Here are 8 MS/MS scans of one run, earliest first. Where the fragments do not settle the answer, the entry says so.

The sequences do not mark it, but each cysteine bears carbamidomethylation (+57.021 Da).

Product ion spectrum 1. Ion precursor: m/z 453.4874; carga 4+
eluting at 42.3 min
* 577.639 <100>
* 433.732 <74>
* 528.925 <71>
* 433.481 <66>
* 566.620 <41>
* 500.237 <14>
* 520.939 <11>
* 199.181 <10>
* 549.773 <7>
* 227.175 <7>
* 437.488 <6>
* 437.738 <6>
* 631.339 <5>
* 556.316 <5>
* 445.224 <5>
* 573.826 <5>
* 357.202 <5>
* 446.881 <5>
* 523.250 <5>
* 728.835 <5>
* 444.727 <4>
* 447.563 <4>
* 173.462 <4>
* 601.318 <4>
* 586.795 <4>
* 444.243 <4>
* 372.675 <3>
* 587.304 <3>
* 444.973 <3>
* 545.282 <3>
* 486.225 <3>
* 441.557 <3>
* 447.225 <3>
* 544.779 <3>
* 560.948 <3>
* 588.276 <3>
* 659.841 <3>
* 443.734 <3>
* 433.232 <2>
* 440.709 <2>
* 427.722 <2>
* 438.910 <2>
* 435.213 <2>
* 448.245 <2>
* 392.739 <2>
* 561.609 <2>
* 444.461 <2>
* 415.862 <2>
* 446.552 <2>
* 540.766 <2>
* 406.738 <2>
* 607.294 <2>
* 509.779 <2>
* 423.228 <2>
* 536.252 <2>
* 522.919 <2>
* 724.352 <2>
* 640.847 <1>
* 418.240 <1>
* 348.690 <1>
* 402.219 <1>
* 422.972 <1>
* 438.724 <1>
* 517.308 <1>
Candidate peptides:
1) LLKPNM[Oxidation]VTPGHACTQK	98%
Peak labels:
* 577.639 <100> = ?
* 433.732 <74> = ?
* 528.925 <71> = y14^3
* 433.481 <66> = ?
* 566.620 <41> = y15^3
* 500.237 <14> = y9^2
* 520.939 <11> = ?
* 199.181 <10> = a2
* 549.773 <7> = y10^2
* 227.175 <7> = b2
* 437.488 <6> = prec-CH4SO^4
* 437.738 <6> = prec-CH4SO^4 M+1
* 631.339 <5> = ?
* 556.316 <5> = ?
* 445.224 <5> = ?
* 573.826 <5> = ?
* 357.202 <5> = b6^2
* 446.881 <5> = ?
* 523.250 <5> = ?
* 728.835 <5> = y13^2
* 444.727 <4> = ?
* 447.563 <4> = ?
* 173.462 <4> = ?
* 601.318 <4> = ?
* 586.795 <4> = ?
* 444.243 <4> = ?
* 372.675 <3> = y6^2
* 587.304 <3> = ?
* 444.973 <3> = ?
* 545.282 <3> = ?
* 486.225 <3> = y13^3
* 441.557 <3> = ?
* 447.225 <3> = ?
* 544.779 <3> = ?
* 560.948 <3> = ?
* 588.276 <3> = ?
* 659.841 <3> = ?
* 443.734 <3> = ?
* 433.232 <2> = ?
* 440.709 <2> = y8-H2O^2
* 427.722 <2> = ?
* 438.910 <2> = ?
* 435.213 <2> = ?
* 448.245 <2> = ?
* 392.739 <2> = ?
* 561.609 <2> = ?
* 444.461 <2> = ?
* 415.862 <2> = y11^3
* 446.552 <2> = ?
* 540.766 <2> = y10-H2O^2
* 406.738 <2> = b7^2
* 607.294 <2> = y5
* 509.779 <2> = ?
* 423.228 <2> = ?
* 536.252 <2> = y4
* 522.919 <2> = ?
* 724.352 <2> = ?
* 640.847 <1> = ?
* 418.240 <1> = ?
* 348.690 <1> = b6-NH3^2
* 402.219 <1> = b11^3
* 422.972 <1> = ?
* 438.724 <1> = ?
* 517.308 <1> = ?

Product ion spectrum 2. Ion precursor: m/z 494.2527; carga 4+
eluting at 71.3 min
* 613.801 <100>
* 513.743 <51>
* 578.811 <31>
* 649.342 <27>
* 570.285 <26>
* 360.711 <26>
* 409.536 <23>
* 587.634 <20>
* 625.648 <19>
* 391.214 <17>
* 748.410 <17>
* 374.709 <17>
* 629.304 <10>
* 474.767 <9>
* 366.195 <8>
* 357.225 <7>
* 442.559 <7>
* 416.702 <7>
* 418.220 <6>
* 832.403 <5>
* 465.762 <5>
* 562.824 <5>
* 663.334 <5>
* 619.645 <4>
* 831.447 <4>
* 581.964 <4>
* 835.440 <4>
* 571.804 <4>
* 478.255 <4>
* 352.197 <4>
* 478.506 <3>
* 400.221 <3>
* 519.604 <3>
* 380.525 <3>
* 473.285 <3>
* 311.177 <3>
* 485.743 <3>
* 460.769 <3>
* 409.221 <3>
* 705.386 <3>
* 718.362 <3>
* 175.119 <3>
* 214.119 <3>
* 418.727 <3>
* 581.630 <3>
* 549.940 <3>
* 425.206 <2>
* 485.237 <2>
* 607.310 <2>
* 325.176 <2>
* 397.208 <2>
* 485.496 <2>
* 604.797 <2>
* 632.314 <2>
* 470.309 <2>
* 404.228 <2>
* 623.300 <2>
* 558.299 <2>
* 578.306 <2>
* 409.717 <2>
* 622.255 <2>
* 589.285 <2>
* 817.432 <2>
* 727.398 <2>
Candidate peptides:
1) VNIHGGAVSLGHPIGM[Oxidation]S[Formyl]GAR	85%
Peak labels:
* 613.801 <100> = y12^2
* 513.743 <51> = y10^2
* 578.811 <31> = ?
* 649.342 <27> = b7
* 570.285 <26> = y11^2
* 360.711 <26> = ?
* 409.536 <23> = y12^3
* 587.634 <20> = y18^3
* 625.648 <19> = y19^3
* 391.214 <17> = ?
* 748.410 <17> = b8
* 374.709 <17> = b8^2
* 629.304 <10> = ?
* 474.767 <9> = b10^2
* 366.195 <8> = b8-NH3^2
* 357.225 <7> = ?
* 442.559 <7> = y13^3
* 416.702 <7> = y8^2
* 418.220 <6> = b9^2
* 832.403 <5> = y8
* 465.762 <5> = b10-H2O^2
* 562.824 <5> = ?
* 663.334 <5> = y13^2
* 619.645 <4> = ?
* 831.447 <4> = ?
* 581.964 <4> = ?
* 835.440 <4> = b9
* 571.804 <4> = b12^2
* 478.255 <4> = prec-CH4SO^4
* 352.197 <4> = ?
* 478.506 <3> = prec-CH4SO^4 M+1
* 400.221 <3> = ?
* 519.604 <3> = b16^3
* 380.525 <3> = y11^3
* 473.285 <3> = ?
* 311.177 <3> = ?
* 485.743 <3> = ?
* 460.769 <3> = ?
* 409.221 <3> = b9-H2O^2
* 705.386 <3> = b15^2
* 718.362 <3> = y15-H2O^2
* 175.119 <3> = y1
* 214.119 <3> = b2
* 418.727 <3> = ?
* 581.630 <3> = ?
* 549.940 <3> = y17^3
* 425.206 <2> = ?
* 485.237 <2> = y9^2
* 607.310 <2> = ?
* 325.176 <2> = b7^2
* 397.208 <2> = ?
* 485.496 <2> = ?
* 604.797 <2> = y12-H2O^2
* 632.314 <2> = b7-NH3
* 470.309 <2> = ?
* 404.228 <2> = ?
* 623.300 <2> = ?
* 558.299 <2> = ?
* 578.306 <2> = b6
* 409.717 <2> = ?
* 622.255 <2> = y6
* 589.285 <2> = ?
* 817.432 <2> = b9-H2O
* 727.398 <2> = ?

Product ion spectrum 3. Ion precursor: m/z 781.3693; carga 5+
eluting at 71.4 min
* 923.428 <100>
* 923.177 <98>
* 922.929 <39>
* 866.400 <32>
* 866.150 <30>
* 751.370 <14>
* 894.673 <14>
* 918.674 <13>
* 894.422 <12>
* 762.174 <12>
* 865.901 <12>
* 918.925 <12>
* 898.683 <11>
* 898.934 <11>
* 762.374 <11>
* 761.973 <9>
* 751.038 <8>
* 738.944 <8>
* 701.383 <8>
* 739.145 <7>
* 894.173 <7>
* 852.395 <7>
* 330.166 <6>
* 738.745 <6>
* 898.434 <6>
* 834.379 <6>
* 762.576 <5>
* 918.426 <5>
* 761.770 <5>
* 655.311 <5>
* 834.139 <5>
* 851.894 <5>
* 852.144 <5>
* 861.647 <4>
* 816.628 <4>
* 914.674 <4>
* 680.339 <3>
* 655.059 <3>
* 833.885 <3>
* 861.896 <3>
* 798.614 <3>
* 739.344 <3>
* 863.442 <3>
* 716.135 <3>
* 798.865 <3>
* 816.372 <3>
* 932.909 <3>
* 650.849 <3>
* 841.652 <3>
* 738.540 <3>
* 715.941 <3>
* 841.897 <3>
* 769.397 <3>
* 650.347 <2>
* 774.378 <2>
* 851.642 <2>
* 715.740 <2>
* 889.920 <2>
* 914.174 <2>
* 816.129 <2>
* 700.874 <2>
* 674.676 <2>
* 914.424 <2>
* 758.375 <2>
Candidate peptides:
1) TIDLGAAAHYTGDKAS[Phospho]PDQNASTHTPQSSAKPSVPSSK	35%
2) TIDLGAAAHY[Phospho]TGDKASPDQNASTHTPQSSAKPSVPSSK	10%
The site of the modification is ambiguous.
Peak labels (first sequence):
* 923.428 <100> = ?
* 923.177 <98> = ?
* 922.929 <39> = ?
* 866.400 <32> = b17-H2O^2
* 866.150 <30> = ?
* 751.370 <14> = y22^3 M+1
* 894.673 <14> = ?
* 918.674 <13> = ?
* 894.422 <12> = ?
* 762.174 <12> = prec-H3PO4^5 M+2
* 865.901 <12> = ?
* 918.925 <12> = ?
* 898.683 <11> = ?
* 898.934 <11> = ?
* 762.374 <11> = prec-H3PO4^5 M+3
* 761.973 <9> = prec-H3PO4^5 M+1
* 751.038 <8> = y22^3
* 738.944 <8> = y36^5 M+2
* 701.383 <8> = y7
* 739.145 <7> = y36^5 M+3
* 894.173 <7> = ?
* 852.395 <7> = ?
* 330.166 <6> = b3
* 738.745 <6> = y36^5 M+1
* 898.434 <6> = ?
* 834.379 <6> = ?
* 762.576 <5> = ?
* 918.426 <5> = ?
* 761.770 <5> = prec-H3PO4^5
* 655.311 <5> = ?
* 834.139 <5> = ?
* 851.894 <5> = ?
* 852.144 <5> = ?
* 861.647 <4> = ?
* 816.628 <4> = ?
* 914.674 <4> = ?
* 680.339 <3> = y20^3
* 655.059 <3> = ?
* 833.885 <3> = ?
* 861.896 <3> = ?
* 798.614 <3> = ?
* 739.344 <3> = ?
* 863.442 <3> = y17^2
* 716.135 <3> = ?
* 798.865 <3> = ?
* 816.372 <3> = ?
* 932.909 <3> = b18^2
* 650.849 <3> = y13^2 M+1
* 841.652 <3> = ?
* 738.540 <3> = y36^5
* 715.941 <3> = ?
* 841.897 <3> = ?
* 769.397 <3> = y15^2
* 650.347 <2> = y13^2
* 774.378 <2> = ?
* 851.642 <2> = ?
* 715.740 <2> = ?
* 889.920 <2> = ?
* 914.174 <2> = ?
* 816.129 <2> = ?
* 700.874 <2> = y14^2
* 674.676 <2> = ?
* 914.424 <2> = ?
* 758.375 <2> = ?

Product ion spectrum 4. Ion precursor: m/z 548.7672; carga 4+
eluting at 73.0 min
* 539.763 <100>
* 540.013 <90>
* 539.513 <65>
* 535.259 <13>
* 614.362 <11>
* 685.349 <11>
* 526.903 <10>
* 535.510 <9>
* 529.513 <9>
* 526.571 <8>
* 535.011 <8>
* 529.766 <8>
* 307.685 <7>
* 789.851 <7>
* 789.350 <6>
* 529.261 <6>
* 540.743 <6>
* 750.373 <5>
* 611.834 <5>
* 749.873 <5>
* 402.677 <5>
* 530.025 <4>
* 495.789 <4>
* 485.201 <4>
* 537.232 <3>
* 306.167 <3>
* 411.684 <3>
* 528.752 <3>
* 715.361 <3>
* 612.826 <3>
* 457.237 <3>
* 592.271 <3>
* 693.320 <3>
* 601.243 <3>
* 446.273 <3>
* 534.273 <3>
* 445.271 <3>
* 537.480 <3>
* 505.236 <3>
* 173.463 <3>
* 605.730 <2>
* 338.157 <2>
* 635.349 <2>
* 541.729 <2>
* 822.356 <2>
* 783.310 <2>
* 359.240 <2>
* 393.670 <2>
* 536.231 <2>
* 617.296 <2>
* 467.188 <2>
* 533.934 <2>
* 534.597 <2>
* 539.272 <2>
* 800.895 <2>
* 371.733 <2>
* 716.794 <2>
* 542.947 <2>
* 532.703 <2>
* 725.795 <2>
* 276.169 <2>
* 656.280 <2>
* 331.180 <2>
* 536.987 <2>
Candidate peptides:
1) RSSSSSTEM[Oxidation]MTTFKPALSAR at M+1	98%
Peak labels:
* 539.763 <100> = ?
* 540.013 <90> = ?
* 539.513 <65> = ?
* 535.259 <13> = ?
* 614.362 <11> = y6
* 685.349 <11> = y12^2
* 526.903 <10> = b14^3 M+1
* 535.510 <9> = ?
* 529.513 <9> = ?
* 526.571 <8> = b14^3
* 535.011 <8> = ?
* 529.766 <8> = ?
* 307.685 <7> = y6^2
* 789.851 <7> = b14^2 M+1
* 789.350 <6> = b14^2
* 529.261 <6> = ?
* 540.743 <6> = ?
* 750.373 <5> = y13^2 M+1
* 611.834 <5> = y11^2
* 749.873 <5> = y13^2
* 402.677 <5> = b8-H2O^2
* 530.025 <4> = ?
* 495.789 <4> = y9^2
* 485.201 <4> = b9^2
* 537.232 <3> = ?
* 306.167 <3> = ?
* 411.684 <3> = b8^2
* 528.752 <3> = ?
* 715.361 <3> = ?
* 612.826 <3> = ?
* 457.237 <3> = y12^3
* 592.271 <3> = b6
* 693.320 <3> = b7
* 601.243 <3> = b11^2
* 446.273 <3> = y4
* 534.273 <3> = y14^3 M+1
* 445.271 <3> = y8^2
* 537.480 <3> = ?
* 505.236 <3> = b5
* 173.463 <3> = ?
* 605.730 <2> = ?
* 338.157 <2> = b7-H2O^2
* 635.349 <2> = ?
* 541.729 <2> = ?
* 822.356 <2> = b8
* 783.310 <2> = ?
* 359.240 <2> = ?
* 393.670 <2> = ?
* 536.231 <2> = ?
* 617.296 <2> = ?
* 467.188 <2> = ?
* 533.934 <2> = y14^3
* 534.597 <2> = ?
* 539.272 <2> = ?
* 800.895 <2> = ?
* 371.733 <2> = y7^2
* 716.794 <2> = b13-NH3^2
* 542.947 <2> = ?
* 532.703 <2> = ?
* 725.795 <2> = ?
* 276.169 <2> = ?
* 656.280 <2> = ?
* 331.180 <2> = ?
* 536.987 <2> = ?

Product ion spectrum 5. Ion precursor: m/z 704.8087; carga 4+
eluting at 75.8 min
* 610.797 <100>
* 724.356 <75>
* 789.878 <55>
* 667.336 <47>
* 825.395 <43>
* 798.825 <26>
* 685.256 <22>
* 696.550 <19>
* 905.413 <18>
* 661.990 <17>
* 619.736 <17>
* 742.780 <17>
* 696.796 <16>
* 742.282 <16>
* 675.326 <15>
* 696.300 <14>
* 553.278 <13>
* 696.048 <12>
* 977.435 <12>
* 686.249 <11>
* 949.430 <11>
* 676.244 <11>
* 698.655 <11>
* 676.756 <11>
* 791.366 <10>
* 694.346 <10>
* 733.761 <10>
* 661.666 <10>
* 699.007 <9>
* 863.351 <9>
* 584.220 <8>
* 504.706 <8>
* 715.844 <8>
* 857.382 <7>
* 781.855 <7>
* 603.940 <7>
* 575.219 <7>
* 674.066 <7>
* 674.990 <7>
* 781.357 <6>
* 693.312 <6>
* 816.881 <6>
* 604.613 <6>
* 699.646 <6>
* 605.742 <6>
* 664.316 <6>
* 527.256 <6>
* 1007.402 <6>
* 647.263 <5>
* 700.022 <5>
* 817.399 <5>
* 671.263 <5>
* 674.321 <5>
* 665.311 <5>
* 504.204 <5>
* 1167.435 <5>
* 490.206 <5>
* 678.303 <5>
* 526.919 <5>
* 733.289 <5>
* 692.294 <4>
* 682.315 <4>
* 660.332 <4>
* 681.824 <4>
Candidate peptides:
1) SCREGICGSCAMNIN[Deamidated]GGNTLACTRR	85%
Peak labels:
* 610.797 <100> = y11^2
* 724.356 <75> = y13^2
* 789.878 <55> = y14^2
* 667.336 <47> = y12^2
* 825.395 <43> = y15^2
* 798.825 <26> = b14^2
* 685.256 <22> = b12^2
* 696.550 <19> = ?
* 905.413 <18> = y16^2
* 661.990 <17> = ?
* 619.736 <17> = b11^2
* 742.780 <17> = b13^2 M+1
* 696.796 <16> = ?
* 742.282 <16> = b13^2
* 675.326 <15> = ?
* 696.300 <14> = ?
* 553.278 <13> = y10^2
* 696.048 <12> = ?
* 977.435 <12> = y18^2
* 686.249 <11> = ?
* 949.430 <11> = ?
* 676.244 <11> = b12-H2O^2
* 698.655 <11> = ?
* 676.756 <11> = ?
* 791.366 <10> = ?
* 694.346 <10> = ?
* 733.761 <10> = b13-NH3^2
* 661.666 <10> = ?
* 699.007 <9> = ?
* 863.351 <9> = b7
* 584.220 <8> = b10^2
* 504.706 <8> = ?
* 715.844 <8> = y13-NH3^2
* 857.382 <7> = ?
* 781.855 <7> = y14-NH3^2 M+1
* 603.940 <7> = y16^3
* 575.219 <7> = b10-H2O^2
* 674.066 <7> = ?
* 674.990 <7> = ?
* 781.357 <6> = y14-NH3^2
* 693.312 <6> = ?
* 816.881 <6> = y15-NH3^2
* 604.613 <6> = ?
* 699.646 <6> = ?
* 605.742 <6> = ?
* 664.316 <6> = ?
* 527.256 <6> = y14^3 M+1
* 1007.402 <6> = b9
* 647.263 <5> = ?
* 700.022 <5> = ?
* 817.399 <5> = ?
* 671.263 <5> = ?
* 674.321 <5> = ?
* 665.311 <5> = ?
* 504.204 <5> = b9^2
* 1167.435 <5> = b10
* 490.206 <5> = ?
* 678.303 <5> = ?
* 526.919 <5> = y14^3
* 733.289 <5> = ?
* 692.294 <4> = ?
* 682.315 <4> = ?
* 660.332 <4> = ?
* 681.824 <4> = ?

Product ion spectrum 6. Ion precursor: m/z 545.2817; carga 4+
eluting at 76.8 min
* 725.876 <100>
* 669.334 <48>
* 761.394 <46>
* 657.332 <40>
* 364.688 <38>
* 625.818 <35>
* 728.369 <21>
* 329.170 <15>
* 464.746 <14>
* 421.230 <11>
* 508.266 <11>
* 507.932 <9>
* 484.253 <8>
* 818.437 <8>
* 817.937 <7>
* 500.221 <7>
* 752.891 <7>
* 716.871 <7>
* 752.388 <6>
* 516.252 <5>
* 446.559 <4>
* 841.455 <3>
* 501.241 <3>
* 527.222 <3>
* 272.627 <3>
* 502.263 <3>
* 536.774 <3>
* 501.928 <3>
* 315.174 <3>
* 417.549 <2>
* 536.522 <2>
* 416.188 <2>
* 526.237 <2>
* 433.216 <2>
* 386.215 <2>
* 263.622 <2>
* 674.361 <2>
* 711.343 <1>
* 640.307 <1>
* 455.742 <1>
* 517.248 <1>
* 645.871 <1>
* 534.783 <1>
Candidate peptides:
1) [Carbamyl]-DRTQIALSPNNHEVHIYK	30%
Peak labels:
* 725.876 <100> = y12^2
* 669.334 <48> = y11^2
* 761.394 <46> = y13^2
* 657.332 <40> = b5
* 364.688 <38> = b6^2
* 625.818 <35> = y10^2
* 728.369 <21> = b6
* 329.170 <15> = b5^2
* 464.746 <14> = b8^2
* 421.230 <11> = b7^2
* 508.266 <11> = y13^3 M+1
* 507.932 <9> = y13^3
* 484.253 <8> = y12^3
* 818.437 <8> = y14^2 M+1
* 817.937 <7> = y14^2
* 500.221 <7> = ?
* 752.891 <7> = y13-H2O^2 M+1
* 716.871 <7> = y12-H2O^2
* 752.388 <6> = y13-H2O^2
* 516.252 <5> = ?
* 446.559 <4> = y11^3
* 841.455 <3> = b7
* 501.241 <3> = ?
* 527.222 <3> = b4-NH3
* 272.627 <3> = b4^2
* 502.263 <3> = ?
* 536.774 <3> = ?
* 501.928 <3> = ?
* 315.174 <3> = ?
* 417.549 <2> = y10^3
* 536.522 <2> = ?
* 416.188 <2> = b3
* 526.237 <2> = b4-H2O
* 433.216 <2> = ?
* 386.215 <2> = int RTQ
* 263.622 <2> = b4-H2O^2
* 674.361 <2> = ?
* 711.343 <1> = b6-NH3
* 640.307 <1> = b5-NH3
* 455.742 <1> = b8-H2O^2
* 517.248 <1> = ?
* 645.871 <1> = ?
* 534.783 <1> = ?

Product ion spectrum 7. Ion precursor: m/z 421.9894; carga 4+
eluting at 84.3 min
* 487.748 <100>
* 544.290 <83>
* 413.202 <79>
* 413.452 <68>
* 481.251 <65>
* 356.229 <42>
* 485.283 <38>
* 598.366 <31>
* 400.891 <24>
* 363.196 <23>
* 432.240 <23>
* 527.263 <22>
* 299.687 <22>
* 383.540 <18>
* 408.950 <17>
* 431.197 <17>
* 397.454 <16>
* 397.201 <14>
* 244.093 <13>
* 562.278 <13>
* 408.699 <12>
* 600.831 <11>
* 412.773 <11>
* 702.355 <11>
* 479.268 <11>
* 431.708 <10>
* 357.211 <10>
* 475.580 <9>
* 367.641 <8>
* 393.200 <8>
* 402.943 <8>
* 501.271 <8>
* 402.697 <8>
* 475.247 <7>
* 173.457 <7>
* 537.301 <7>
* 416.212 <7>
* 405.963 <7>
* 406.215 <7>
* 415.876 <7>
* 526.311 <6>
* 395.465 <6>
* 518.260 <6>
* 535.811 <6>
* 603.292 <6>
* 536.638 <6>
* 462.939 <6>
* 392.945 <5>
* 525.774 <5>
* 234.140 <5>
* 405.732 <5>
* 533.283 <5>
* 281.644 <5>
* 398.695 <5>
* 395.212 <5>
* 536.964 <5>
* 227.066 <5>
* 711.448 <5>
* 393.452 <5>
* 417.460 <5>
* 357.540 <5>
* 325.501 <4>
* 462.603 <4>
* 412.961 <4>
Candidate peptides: unidentified

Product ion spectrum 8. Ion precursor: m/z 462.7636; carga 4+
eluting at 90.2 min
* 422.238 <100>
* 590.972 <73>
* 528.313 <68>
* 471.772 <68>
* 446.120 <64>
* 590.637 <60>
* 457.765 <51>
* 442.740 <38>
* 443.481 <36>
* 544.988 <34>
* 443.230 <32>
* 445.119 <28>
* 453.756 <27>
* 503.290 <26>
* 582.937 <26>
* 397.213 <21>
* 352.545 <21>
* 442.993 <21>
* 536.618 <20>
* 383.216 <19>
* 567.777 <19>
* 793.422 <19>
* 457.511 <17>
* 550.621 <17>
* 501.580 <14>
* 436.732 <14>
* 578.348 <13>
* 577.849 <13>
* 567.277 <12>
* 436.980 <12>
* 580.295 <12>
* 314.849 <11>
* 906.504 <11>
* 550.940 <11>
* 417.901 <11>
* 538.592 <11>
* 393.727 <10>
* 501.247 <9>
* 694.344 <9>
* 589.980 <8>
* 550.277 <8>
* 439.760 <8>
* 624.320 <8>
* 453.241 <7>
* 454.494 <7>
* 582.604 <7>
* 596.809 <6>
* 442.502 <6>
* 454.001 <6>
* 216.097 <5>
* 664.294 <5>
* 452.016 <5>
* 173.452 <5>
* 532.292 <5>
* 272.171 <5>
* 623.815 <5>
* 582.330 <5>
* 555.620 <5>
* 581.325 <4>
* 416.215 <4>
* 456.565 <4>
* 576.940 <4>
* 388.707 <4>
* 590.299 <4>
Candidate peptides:
1) SQIHDIVLVGGS[Formyl]TRIPK	25%
2) SQIHDIVLVGGST[Formyl]RIPK	15%
The site of the modification is ambiguous.
Peak labels (first sequence):
* 422.238 <100> = y8^2
* 590.972 <73> = ?
* 528.313 <68> = y10^2
* 471.772 <68> = y9^2
* 446.120 <64> = ?
* 590.637 <60> = ?
* 457.765 <51> = ?
* 442.740 <38> = ?
* 443.481 <36> = ?
* 544.988 <34> = y15^3
* 443.230 <32> = ?
* 445.119 <28> = ?
* 453.756 <27> = b8^2
* 503.290 <26> = b9^2
* 582.937 <26> = ?
* 397.213 <21> = b7^2
* 352.545 <21> = y10^3
* 442.993 <21> = ?
* 536.618 <20> = ?
* 383.216 <19> = ?
* 567.777 <19> = ?
* 793.422 <19> = b7
* 457.511 <17> = ?
* 550.621 <17> = ?
* 501.580 <14> = ?
* 436.732 <14> = ?
* 578.348 <13> = y11^2 M+1
* 577.849 <13> = y11^2
* 567.277 <12> = ?
* 436.980 <12> = ?
* 580.295 <12> = ?
* 314.849 <11> = y9^3
* 906.504 <11> = b8
* 550.940 <11> = ?
* 417.901 <11> = ?
* 538.592 <11> = ?
* 393.727 <10> = y7^2
* 501.247 <9> = ?
* 694.344 <9> = b6
* 589.980 <8> = ?
* 550.277 <8> = ?
* 439.760 <8> = ?
* 624.320 <8> = ?
* 453.241 <7> = ?
* 454.494 <7> = ?
* 582.604 <7> = ?
* 596.809 <6> = ?
* 442.502 <6> = ?
* 454.001 <6> = ?
* 216.097 <5> = b2
* 664.294 <5> = ?
* 452.016 <5> = ?
* 173.452 <5> = ?
* 532.292 <5> = ?
* 272.171 <5> = ?
* 623.815 <5> = ?
* 582.330 <5> = ?
* 555.620 <5> = ?
* 581.325 <4> = ?
* 416.215 <4> = ?
* 456.565 <4> = ?
* 576.940 <4> = ?
* 388.707 <4> = ?
* 590.299 <4> = ?

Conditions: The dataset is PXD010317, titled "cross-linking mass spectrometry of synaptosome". The origin of the sample is Mus musculus. Enzyme used for proteolysis: trypsin. Spectra from LTQ Orbitrap Elite, fragmentation method CID.